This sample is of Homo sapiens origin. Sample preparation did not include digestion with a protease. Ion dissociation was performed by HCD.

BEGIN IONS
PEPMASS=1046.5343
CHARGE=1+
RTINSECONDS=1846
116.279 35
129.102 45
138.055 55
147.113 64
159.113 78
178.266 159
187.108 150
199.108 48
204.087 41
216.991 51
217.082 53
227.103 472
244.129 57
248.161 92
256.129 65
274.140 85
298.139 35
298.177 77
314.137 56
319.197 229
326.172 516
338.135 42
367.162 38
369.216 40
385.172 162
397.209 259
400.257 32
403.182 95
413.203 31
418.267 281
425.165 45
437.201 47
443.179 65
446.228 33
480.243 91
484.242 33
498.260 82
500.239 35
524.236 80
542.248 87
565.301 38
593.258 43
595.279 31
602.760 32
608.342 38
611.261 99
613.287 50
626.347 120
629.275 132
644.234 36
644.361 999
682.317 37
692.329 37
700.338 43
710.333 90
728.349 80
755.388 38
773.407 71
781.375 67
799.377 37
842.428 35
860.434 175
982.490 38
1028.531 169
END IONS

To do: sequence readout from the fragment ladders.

The precursor, m/z 1046.5343 with charge state 1+, has neutral mass 1045.527 Da.

y series | from C-terminus | start H2O + H+ (19.018):
y1 147.113: +128.095 = K
y2 248.161: +101.048 = T
y3 319.197: +71.036 = A
y4 418.267: +99.070 = V
y6 644.361: +226.094 = a gap (could be E + P, in either order)
y7 773.407: +129.046 = E
y8 860.434: +87.027 = S
From the final y ion to the full peptide (MH+): 186.10 = a gap (could be S + V, in either order)

Start at 1.007 (a proton) and follow the b series from the N-terminus:
b2 187.108: +186.101 = a gap (could be S + V, in either order)
b3 274.140: +87.032 = S
b4 403.182: +129.042 = E
b5 500.239: +97.057 = P
b6 629.275: +129.036 = E
b7 728.349: +99.074 = V
b8 799.377: +71.028 = A
What remains between the final b ion and the whole peptide (MH+, less water)? 229.15 = a gap (could be K + T, in either order)

So far the sequence reads [186.101]SEPEVATK, with masses in place of the unread parts.

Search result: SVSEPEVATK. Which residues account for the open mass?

186.101 = SV (calculated 186.100)
Total: 1045.529 Da calculated, 1045.527 Da from the precursor.

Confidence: secure, 99%
Peak labels: [(644.361, "y6"), (326.172, "PEV internal"), (227.103, "EP internal"), (418.267, "y4"), (397.209, "PEVA internal"), (319.197, "y3"), (860.434, "y8"), (1028.531, "prec-H2O"), (187.108, "b2"), (629.275, "b6"), (626.347, "y6-H2O"), (611.261, "b6-H2O"), (403.182, "b4"), (248.161, "y2"), (710.333, "b7-H2O"), (274.140, "b3"), (728.349, "b7"), (159.113, "a2"), (773.407, "y7"), (781.375, "b8-H2O"), (443.179, "SEPE internal"), (147.113, "y1"), (314.137, "SEP internal"), (217.082, "SE internal"), (199.108, "EP-CO internal"), (129.102, "y1-H2O"), (755.388, "y7-H2O"), (799.377, "b8"), (500.239, "b5"), (842.428, "y8-H2O"), (400.257, "y4-H2O"), (413.203, "VSEP internal")]